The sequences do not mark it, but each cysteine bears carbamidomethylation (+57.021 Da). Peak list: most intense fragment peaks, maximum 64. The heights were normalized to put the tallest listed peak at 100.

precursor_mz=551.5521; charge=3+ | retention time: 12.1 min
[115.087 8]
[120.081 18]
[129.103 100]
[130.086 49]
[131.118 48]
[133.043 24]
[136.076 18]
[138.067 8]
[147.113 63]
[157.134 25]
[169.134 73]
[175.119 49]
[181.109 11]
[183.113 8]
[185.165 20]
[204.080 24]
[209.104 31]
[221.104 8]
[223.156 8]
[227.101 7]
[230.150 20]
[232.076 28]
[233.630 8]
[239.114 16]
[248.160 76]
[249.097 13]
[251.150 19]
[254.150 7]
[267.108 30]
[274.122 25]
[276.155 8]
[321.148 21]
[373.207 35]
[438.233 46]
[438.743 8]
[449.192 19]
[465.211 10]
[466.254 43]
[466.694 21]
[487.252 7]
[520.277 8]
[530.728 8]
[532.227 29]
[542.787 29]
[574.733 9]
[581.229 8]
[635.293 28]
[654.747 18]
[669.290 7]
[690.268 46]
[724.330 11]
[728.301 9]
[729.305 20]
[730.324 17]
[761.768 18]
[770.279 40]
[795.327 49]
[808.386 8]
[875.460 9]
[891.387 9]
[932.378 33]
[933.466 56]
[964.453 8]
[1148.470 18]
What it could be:
1. ICACSEHCSVCGGR: secure, 99%
Modifications: only the fixed ones; Chemical formula: C61H101N23O23S4; Theoretical neutral mass: 1651.6324 Da; Mass error: +1.3 ppm; Share of listed intensity explained: 25%; Bond coverage: 9 of 13; Source protein: AAA+ ATPase domain-containing protein (MXAN_4873, Q1D2U3); Protein's organism: Myxococcus xanthus; Observed mass: 1651.634 Da
Matched peaks:
133.043	imm. C(cam)
175.119	y1
274.122	b2
449.192	y4
466.694	y8(2+)
574.733	y10(2+)
635.293	y6
654.747	y11(2+)
690.268	y12(2+)
761.768	y13-17(2+)
770.279	y13(2+)
795.327	y7
932.378	y8
1148.470	y10

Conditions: Sample species: Myxococcus xanthus DK 1622. Experimental condition: strain: DK1622 derivative. The digestion used trypsin. Instrument of acquisition: Q Exactive.